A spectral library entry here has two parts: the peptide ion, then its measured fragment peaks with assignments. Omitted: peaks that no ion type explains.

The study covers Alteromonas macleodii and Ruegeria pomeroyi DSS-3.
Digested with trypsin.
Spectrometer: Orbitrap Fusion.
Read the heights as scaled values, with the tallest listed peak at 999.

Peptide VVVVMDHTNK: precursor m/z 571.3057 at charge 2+
(171.15,999) "a2"
(199.14,763) "b2"
(239.11,38) "HT internal"
(253.09,47) "DH internal"
(261.16,45) "y2"
(298.21,224) "b3"
(354.14,22) "DHT internal"
(362.20,65) "y3"
(384.13,37) "MDH internal"
(422.70,49) "y7(2+)"
(472.24,72) "y8(2+)"
(481.25,85) "y4-H2O"
(483.20,38) "VMDH internal"
(485.19,45) "MDHT internal"
(499.26,195) "y4"
(596.27,35) "y5-H2O"
(614.29,106) "y5"
(727.32,71) "y6-H2O"
(728.31,50) "y6-NH3"
(745.33,251) "y6"
(826.39,54) "y7-H2O"
(827.38,41) "y7-NH3"
(844.40,324) "y7"
(925.46,88) "y8-H2O"
(943.47,337) "y8"
(1042.53,36) "y9"
Confidence: near certain, 99%

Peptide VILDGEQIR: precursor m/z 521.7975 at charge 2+
(158.09,25) "y1-NH3"
(159.08,12) "GE-CO internal"
(175.12,137) "y1"
(185.16,850) "a2"
(187.07,33) "GE internal"
(199.18,50) "IL-CO internal"
(201.12,30) "LD-CO internal"
(213.16,333) "b2"
(227.17,20) "IL internal"
(229.12,35) "LD internal"
(258.11,25) "EQ internal"
(271.18,20) "y2-NH3"
(286.14,15) "LDG internal"
(288.20,29) "y2"
(302.10,18) "DGE internal"
(315.13,29) "GEQ internal"
(399.23,16) "y3-NH3"
(416.26,80) "y3"
(430.16,28) "DGEQ internal"
(545.30,23) "y4"
(585.30,16) "y5-NH3"
(602.32,554) "y5"
(699.34,19) "y6-H2O"
(700.32,20) "y6-NH3"
(717.35,451) "y6"
(812.42,22) "y7-H2O"
(813.41,42) "y7-NH3"
(830.43,999) "y7"
(943.52,67) "y8"
Confidence: near certain, 99%

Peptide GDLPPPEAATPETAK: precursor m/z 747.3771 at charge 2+
(167.12,27) "PP-CO internal"
(195.11,106) "PP internal"
(199.11,55) "TP internal"
(218.15,59) "y2"
(227.10,69) "PE internal"
(258.14,50) "a3"
(268.13,62) "b3-H2O"
(286.14,149) "b3"
(298.14,35) "PEA internal"
(319.20,81) "y3"
(324.16,23) "PPE internal"
(355.20,60) "a4"
(383.19,69) "b4"
(421.21,45) "PPPE internal"
(480.25,39) "b5"
(507.76,269) "y10(2+)"
(545.29,213) "y5"
(547.28,45) "y11-H2O(2+)"
(556.28,999) "y11(2+)"
(567.27,48) "PPEAAT internal"
(604.81,866) "y12(2+)"
(717.37,75) "y7"
(788.41,113) "y8"
(917.46,68) "y9"
(1014.51,370) "y10"
(1093.56,40) "y11-H2O"
(1111.56,557) "y11"
(1208.62,120) "y12"
Confidence: near certain, 99%